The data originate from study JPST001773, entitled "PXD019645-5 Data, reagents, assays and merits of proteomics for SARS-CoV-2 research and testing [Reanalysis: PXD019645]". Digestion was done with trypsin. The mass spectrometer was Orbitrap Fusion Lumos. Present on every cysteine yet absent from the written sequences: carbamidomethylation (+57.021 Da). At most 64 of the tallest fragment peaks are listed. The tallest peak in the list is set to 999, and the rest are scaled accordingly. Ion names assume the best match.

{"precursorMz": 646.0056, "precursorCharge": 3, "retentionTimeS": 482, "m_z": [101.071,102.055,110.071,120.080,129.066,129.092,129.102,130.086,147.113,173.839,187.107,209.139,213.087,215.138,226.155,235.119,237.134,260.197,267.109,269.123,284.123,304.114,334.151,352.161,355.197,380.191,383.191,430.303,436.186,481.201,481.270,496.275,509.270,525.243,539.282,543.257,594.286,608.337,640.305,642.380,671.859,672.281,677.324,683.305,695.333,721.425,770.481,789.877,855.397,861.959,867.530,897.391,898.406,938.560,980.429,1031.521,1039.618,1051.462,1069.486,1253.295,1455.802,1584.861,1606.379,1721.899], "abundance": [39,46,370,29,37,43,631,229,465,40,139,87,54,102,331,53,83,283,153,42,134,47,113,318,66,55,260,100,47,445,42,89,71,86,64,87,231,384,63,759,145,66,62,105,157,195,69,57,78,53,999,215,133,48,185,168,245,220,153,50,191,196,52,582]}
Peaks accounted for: 147.113 y1 +K, 260.197 y2 +L, 430.303 y4 +AV, 642.380 y6 +PD, 770.481 y7 +K, 867.530 y8 +P, 938.560 y9 +A, 1039.618 y10 +T, 671.859 y13^2 +TSD, 1455.802 y14 +I, 1584.861 y15 +E, 1721.899 y16 +H, 352.161 b3 +DVH, 481.201 b4 +E, 594.286 b5 +I, 695.333 b6 +T, 897.391 b8 +SD, 1069.486 b10 +TA, 129.102 y1-18, 130.086 y1-17, 334.151 b3-18, 677.324 b6-18, 980.429 b9-18, 1051.462 b10-18, 187.107 a2, 209.139 int(VH-28), 213.087 int(PD), 215.138 int(IT), 226.155 int(PK), 237.134 int(VH), 267.109 int(HE), 284.123 int(PDA), 304.114 int(TSD), 380.191 int(HEI), 383.191 int(PDAV), 496.275 int(PDAVL), 509.270 int(PKPDA), 608.337 int(PKPDAV), 102.055 Imm-E, 110.071 Imm-H
Candidate sequences:
1. DVHEITSDTAPKPDAVLK - 0.99
Theoretical neutral mass: 1934.9949 Da; Matched intensity: 85%; Cleavages seen: 13 of 17; Residues the ladder does not order: D1-V2, S7-D8, P13-D14, A15-V16